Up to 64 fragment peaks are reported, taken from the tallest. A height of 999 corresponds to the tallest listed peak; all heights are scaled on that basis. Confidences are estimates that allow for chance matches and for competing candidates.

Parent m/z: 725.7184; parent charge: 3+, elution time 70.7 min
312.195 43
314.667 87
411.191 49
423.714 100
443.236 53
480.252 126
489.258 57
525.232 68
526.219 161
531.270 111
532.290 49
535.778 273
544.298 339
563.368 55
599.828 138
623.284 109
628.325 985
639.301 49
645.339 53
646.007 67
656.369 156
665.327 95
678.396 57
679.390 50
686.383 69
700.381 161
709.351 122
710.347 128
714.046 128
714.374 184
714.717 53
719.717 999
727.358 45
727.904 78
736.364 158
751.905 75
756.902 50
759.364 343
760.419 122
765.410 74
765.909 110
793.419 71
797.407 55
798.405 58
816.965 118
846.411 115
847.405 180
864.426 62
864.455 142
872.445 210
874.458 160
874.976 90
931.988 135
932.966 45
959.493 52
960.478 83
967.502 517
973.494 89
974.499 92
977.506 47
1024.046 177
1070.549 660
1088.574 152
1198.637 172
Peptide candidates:
  QLADDLAHLKPTLMPC[+57.0215]VPR | 99%
PTMs: carbamidomethylation on C16; Molecular formula: C95H159N27O27S2; Theoretical neutral mass: 2174.1340 Da; Bonds covered: 15 of 18; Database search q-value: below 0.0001; Protein: Long-chain-fatty-acid--CoA ligase (XAT740_LOCUS38921, A0A815SCQ1); Position in protein: 360-378; Observed mass: 2174.133 Da
Peak identities:
531.27 → y4
628.33 → y5
314.67 → y5^2+
759.36 → y6
872.45 → y7
973.49 → y8
1070.55 → y9
535.78 → y9^2+
1198.64 → y10
599.83 → y10^2+
656.37 → y11^2+
760.42 → y13^2+
816.97 → y14^2+
874.46 → y15^2+
931.99 → y16^2+
967.50 → y17^2+
645.34 → y17^3+
1024.05 → y18^2+
727.36 → b7
864.43 → b8
977.51 → b9
489.26 → b9^2+
751.91 → y13-17^2+
411.19 → b4-17
525.23 → b5-18
526.22 → b5-17
639.30 → b6-17
709.35 → b7-18
710.35 → b7-17
846.41 → b8-18
847.41 → b8-17
423.71 → b8-18^2+
959.49 → b9-18
960.48 → b9-17
480.25 → b9-18^2+
1088.57 → b10-17
544.30 → b10-18^2+
700.38 → b13-17^2+
765.41 → b14-18^2+
765.91 → b14-17^2+
719.72 → precursor-18^3+
312.20 → internal-PTL
443.24 → internal-PTLM
974.50 → y8 13C

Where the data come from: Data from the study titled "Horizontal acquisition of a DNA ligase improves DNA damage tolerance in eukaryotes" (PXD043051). Species sampled: Adineta vaga. Experimental condition: material: whole animal soluble protein extract. Enzyme: trypsin. The instrument was timsTOF Pro.